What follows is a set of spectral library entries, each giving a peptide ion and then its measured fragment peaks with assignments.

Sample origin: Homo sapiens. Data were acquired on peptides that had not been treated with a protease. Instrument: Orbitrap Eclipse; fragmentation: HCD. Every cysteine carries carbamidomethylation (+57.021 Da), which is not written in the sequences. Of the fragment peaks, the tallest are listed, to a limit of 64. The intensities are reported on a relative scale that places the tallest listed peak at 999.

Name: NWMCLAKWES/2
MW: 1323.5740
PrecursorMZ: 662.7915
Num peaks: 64
120.080 192
129.101 400
130.064 297
131.070 71
132.079 59
142.060 96
147.101 134
149.074 58
159.091 487 imm W
169.076 77
173.128 60
181.566 146
200.139 145 int AK
217.081 227 y2-H2O
239.081 58
240.132 71
246.127 102
256.107 125
273.134 999 a2
274.129 178
283.118 89 b2-H2O
284.105 128 b2-NH3
292.079 133 int MC
301.129 547 b2
314.152 67
316.130 157 int WE
328.173 58
342.167 80
345.158 129 int CLA
373.278 59
404.152 61
405.161 158 int MCL
421.167 67 y3
432.169 227 b3
476.198 135 int MCLA
546.216 65
549.264 242 y4
550.260 64
610.770 67
619.321 115
620.307 210 y5
641.307 57
655.326 59
659.339 89
683.331 152
733.383 82 y6
759.297 101 b6-NH3
776.319 86 b6
788.364 130
789.387 78
790.371 146
808.731 83
884.459 141
884.790 58
891.427 84
893.408 313 y7
904.415 63 b7
919.413 165
964.458 64
1024.449 407 y8
1026.477 70
1090.479 182 b8
1091.475 189 b8 iso1
1220.507 124
Reliability: 99%

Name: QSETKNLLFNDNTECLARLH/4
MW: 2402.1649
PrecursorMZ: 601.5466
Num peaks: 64
120.081 862 imm F
129.102 211
156.077 618 y1
171.079 129
173.130 196
181.542 110
181.577 109
216.099 121 b2
230.079 141 int ND
262.120 105 int FN
269.163 138 y2
351.704 167
352.198 105
378.210 143
392.211 160 b7-H2O²⁺
392.706 135 b7-NH3²⁺
425.268 326 y3
426.247 110
429.159 133 b4-NH3
434.752 334
440.728 113 y7-H2O²⁺
454.283 412
496.306 578 y4
497.296 190
556.282 153 b5-H2O
557.272 325 y9²⁺
573.355 428
592.802 151
597.056 446 parent-H2O⁴⁺
597.305 813 parent-NH3⁴⁺
597.554 543 parent-NH3⁴⁺ iso1
598.048 137
609.391 454 y5
614.801 209 y10²⁺
653.299 171
663.311 156 y11-NH3²⁺
671.308 400 b6-NH3
671.822 580 y11²⁺
677.296 114
702.404 348
736.360 124 y12-H2O²⁺
736.847 272 y12-NH3²⁺
737.861 137
745.358 985 y12²⁺
753.386 109 b13²⁺
756.386 107
766.376 108
767.372 139
769.422 999 y6
771.413 132
773.406 140
783.411 105 b7-H2O
784.395 694 b7-NH3
801.417 161 b7
801.884 140 y13²⁺
802.408 222
880.456 196 y7-H2O
897.483 269 b8-NH3
898.469 581 y7
999.508 232 y8
1000.495 141
1113.559 144 y9
1228.600 167 y10
1334.613 113
Reliability: 99%

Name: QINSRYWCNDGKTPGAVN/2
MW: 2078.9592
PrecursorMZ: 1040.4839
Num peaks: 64
129.102 192
133.061 108 y1
155.083 353 int PG
171.115 79 int AV
181.547 155
197.129 154
198.126 75
214.157 243 a2
226.121 930 int PGA
227.119 104
232.132 100 y2
297.196 505
325.191 539 int PGAV
327.169 130 int TPGA
339.172 80 b3-NH3
341.157 108
408.225 77
426.231 88
440.220 295 y5-NH3
457.247 999 y5
558.294 208 y6
582.314 100 b5-NH3
599.333 166 b5
734.393 77
743.412 109 y8
745.360 77 b6-NH3
762.396 100 b6
781.371 97
803.876 103 b13-NH3²⁺
812.383 165 b13²⁺
903.443 88
915.928 87 b16-H2O²⁺
920.486 142 a7
931.459 93 b7-NH3
948.474 168 b7
949.494 107
965.470 91 b17-H2O²⁺
974.471 87 b17²⁺
1022.992 76
1023.469 142
1031.493 146 parent-H2O²⁺
1031.990 414 parent-NH3²⁺
1222.550 129 b9
1223.575 131
1265.609 111
1319.559 76 b10-H2O
1320.570 181 b10-NH3
1321.554 110
1337.583 845 b10
1377.601 105
1394.615 277 b11
1411.632 393
1505.666 99 b12-NH3
1506.644 124
1522.705 469 b12
1561.733 137
1562.718 143
1578.732 124
1579.725 333
1588.724 129
1595.747 368 a13
1605.731 289 b13-H2O
1607.712 126
1623.746 408 b13
Reliability: 99%

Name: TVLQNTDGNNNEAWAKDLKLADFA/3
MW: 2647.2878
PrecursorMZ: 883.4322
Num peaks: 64
120.079 134 imm F
129.101 274
131.117 105
159.091 105 imm W
173.127 999 a2
181.557 135
201.122 760 b2
201.165 70
216.096 69 int NT
225.123 64
235.106 62
237.124 116 y2
242.149 281 int LQ
300.156 76
314.206 122 b3
331.233 63
428.243 74
556.327 68
688.386 96
770.367 114
773.367 83
777.445 68 y7
778.425 62
805.374 63
811.058 65
811.386 133 b8-H2O
817.397 74
855.474 141
856.496 69
866.402 88
878.088 65
878.438 72
892.466 63 y8
893.464 73
928.473 61
938.964 132 y17²⁺
961.533 122
977.485 63
996.482 167 y18²⁺
997.501 103
1002.539 85 y9-H2O
1020.554 77 y9
1038.497 68 y19-NH3²⁺
1041.499 72
1046.988 182 y19²⁺
1052.515 128
1091.601 152 y10
1095.514 114 y20-NH3²⁺
1096.002 138
1104.013 431 y20²⁺
1151.529 71
1159.531 196 y21-NH3²⁺
1160.557 79
1165.588 109
1168.052 98 y21²⁺
1216.588 72
1224.585 80 y22²⁺
1225.082 136 y22²⁺ iso1
1225.606 114
1277.667 102 y11
1278.688 74
1348.715 84 y12
1375.771 83
1376.728 85
Reliability: 99%

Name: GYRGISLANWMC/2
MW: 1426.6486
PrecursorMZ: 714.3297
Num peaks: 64
120.079 43
130.064 122
132.079 44
133.042 105 imm C(cam)
136.074 39 imm Y
147.100 37
159.091 628 imm W
162.021 123
173.128 42
179.048 816 y1
181.535 40
181.575 57
183.148 91
187.085 35
211.142 41
221.092 56 b2
273.135 42 int NW-CO
284.098 41
290.133 44 int WM-CO
301.127 51 int NW
310.089 496 y2
318.128 44 int WM
372.168 52
377.191 55 b3
381.143 43
413.216 78
417.184 37 b4-NH3
431.230 70
479.138 38
496.170 87 y3
519.300 74 a5
528.266 41
537.280 100
545.796 81
546.290 66
547.298 109 b5
551.279 103 b10-NH3²⁺
559.793 136 b10²⁺
602.804 34
616.307 35 b11-H2O²⁺
617.299 58 b6-NH3
634.328 119 b6
705.816 74 parent-NH3²⁺
706.326 59
719.416 135 a7
747.414 212 b7
748.406 76
765.413 69
790.454 105 a8
818.448 341 b8
884.470 43
887.469 48
888.491 37
904.499 168 a9
915.472 40 b9-NH3
932.491 999 b9
970.521 37
1090.571 470 a10
1092.559 91
1118.567 486 b10
1221.604 173
1232.549 34
1233.565 39
1249.608 349 b11
Reliability: 99%